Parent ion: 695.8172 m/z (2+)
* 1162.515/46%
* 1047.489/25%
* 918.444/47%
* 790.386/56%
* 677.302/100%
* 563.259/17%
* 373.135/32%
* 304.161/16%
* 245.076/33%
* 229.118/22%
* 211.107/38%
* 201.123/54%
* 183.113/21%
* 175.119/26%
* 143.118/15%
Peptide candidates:
  EVDEQINQMER [0.99]
Modified residues: none | Chemical formula: C55H91N17O23S | Intensity explained: 93% | Bond coverage: 8 of 10 | Observed mass: 1389.620 Da | Residues whose order the peaks leave open: E1-V2, Q8-M9
Labelled peaks: y1+ 175.119, y2+ 304.161, y4+ 563.259, y5+ 677.302, y6+ 790.386, y7+ 918.444, y8+ 1047.489, y9+ 1162.515, b2+ 229.118, b2-H2O+ 211.107, a2+ 201.123, int DE 245.076, int DEQ 373.135

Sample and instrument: Sample details: material: biological traces on historical clothing; extract: SDS-PAGE single band, trypsin digest. Proteins were subjected to digestion with trypsin. Instrument used: Orbitrap Astral.